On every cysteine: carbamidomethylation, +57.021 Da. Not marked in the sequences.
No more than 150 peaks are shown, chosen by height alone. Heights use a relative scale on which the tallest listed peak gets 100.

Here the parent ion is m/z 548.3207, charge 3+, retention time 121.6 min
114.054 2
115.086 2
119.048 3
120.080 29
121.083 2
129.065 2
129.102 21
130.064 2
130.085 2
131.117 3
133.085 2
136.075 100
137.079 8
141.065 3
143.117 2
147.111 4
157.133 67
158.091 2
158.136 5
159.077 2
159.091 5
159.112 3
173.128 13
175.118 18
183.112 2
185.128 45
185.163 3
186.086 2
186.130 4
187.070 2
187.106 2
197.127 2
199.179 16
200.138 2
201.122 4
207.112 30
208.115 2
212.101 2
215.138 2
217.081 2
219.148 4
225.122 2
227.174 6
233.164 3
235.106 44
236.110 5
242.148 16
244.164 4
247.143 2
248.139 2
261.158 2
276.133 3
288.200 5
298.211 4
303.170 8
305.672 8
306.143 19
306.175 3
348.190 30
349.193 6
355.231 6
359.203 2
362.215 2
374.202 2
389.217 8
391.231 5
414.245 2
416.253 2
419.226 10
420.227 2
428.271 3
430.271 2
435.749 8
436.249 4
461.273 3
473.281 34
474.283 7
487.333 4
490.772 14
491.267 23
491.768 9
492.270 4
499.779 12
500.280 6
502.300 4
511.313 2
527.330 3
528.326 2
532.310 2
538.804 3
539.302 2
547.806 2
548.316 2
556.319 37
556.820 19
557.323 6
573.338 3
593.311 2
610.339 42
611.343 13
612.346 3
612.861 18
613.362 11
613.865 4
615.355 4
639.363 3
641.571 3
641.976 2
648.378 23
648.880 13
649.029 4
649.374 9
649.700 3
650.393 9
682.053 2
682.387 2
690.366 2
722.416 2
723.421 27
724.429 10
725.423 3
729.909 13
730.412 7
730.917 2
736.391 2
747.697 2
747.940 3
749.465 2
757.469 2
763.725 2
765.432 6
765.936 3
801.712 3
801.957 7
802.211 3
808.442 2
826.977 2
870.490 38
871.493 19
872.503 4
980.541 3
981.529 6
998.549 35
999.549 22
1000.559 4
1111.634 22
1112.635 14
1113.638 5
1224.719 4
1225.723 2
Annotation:
y1: 175.118
y2: 288.200
y4: 473.281
y5: 610.339
y5++: 305.672
y6: 723.421
y6++: 362.215
y7: 870.490
y7++: 435.749
y8: 998.549
y8++: 499.779
y9: 1111.634
y9++: 556.319
y10: 1224.719
y10++: 612.861
y11++: 648.378
y12++: 729.909
y13++: 765.432
b2: 185.128
b3: 348.190
b4: 419.226
b5: 532.310
y1-NH3: 158.091
y5-NH3: 593.311
y8-NH3: 981.529
y8-NH3++: 491.267
a2: 157.133
a4: 391.231
precursor+++: 548.316
internal GQ: 186.086
internal II-CO: 199.179
internal AY-CO: 207.112
internal II: 227.174
internal FL-CO: 233.164
internal AY: 235.106
internal IQ: 242.148
internal QF-CO: 248.139
internal FL: 261.158
internal QF: 276.133
internal AII: 298.211
internal AYA: 306.143
internal IIQ: 355.231
internal IQF: 389.217
internal YAII: 461.273
internal IIQF: 502.300
F immonium: 120.080
Y immonium: 136.075
F immonium isotope: 121.083
Y immonium isotope: 137.079
a2 isotope: 158.136
b2 isotope: 186.130
internal AY-CO isotope: 208.115
internal AY isotope: 236.110
y5++ isotope: 306.175
b3 isotope: 349.193
b4 isotope: 420.227
y7++ isotope: 436.249
y4 isotope: 474.283
y8-NH3++ isotope: 491.768
y8-NH3++ 2nd isotope: 492.270
y8++ isotope: 500.280
y9++ isotope: 556.820
y9++ 2nd isotope: 557.323
y5 isotope: 611.343
y5 2nd isotope: 612.346
y10++ isotope: 613.362
y10++ 2nd isotope: 613.865
y11++ isotope: 648.880
y6 isotope: 724.429
y12++ isotope: 730.412
y12++ 2nd isotope: 730.917
y13++ isotope: 765.936
y7 isotope: 871.493
y7 2nd isotope: 872.503
y8 isotope: 999.549
y8 2nd isotope: 1000.559
y9 isotope: 1112.635
y9 2nd isotope: 1113.638
y10 isotope: 1225.723
Peptide candidates:
1. LAYAIIQFLHGQLR, probability 99%
Bonds covered: 12 of 13; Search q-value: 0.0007; Source protein: Small glutamine-rich tetratricopeptide repeat-containing protein alpha (Sgta, Q8BJU0); Taxon: Mus musculus

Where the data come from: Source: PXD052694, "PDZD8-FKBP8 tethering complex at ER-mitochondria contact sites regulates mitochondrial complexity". Sample organism: Mus musculus. Conditions of this sample: strain: Neuro2a; material: cells; genotype: Pdzd8-V5-TurboID knock-in; treatment: biotin; dose: 50 µM; time: 30 min; medium: DMEM complete; extract: streptavidin-enriched biotinylated peptides. Digestion protease: trypsin. The peptides were measured on Q Exactive.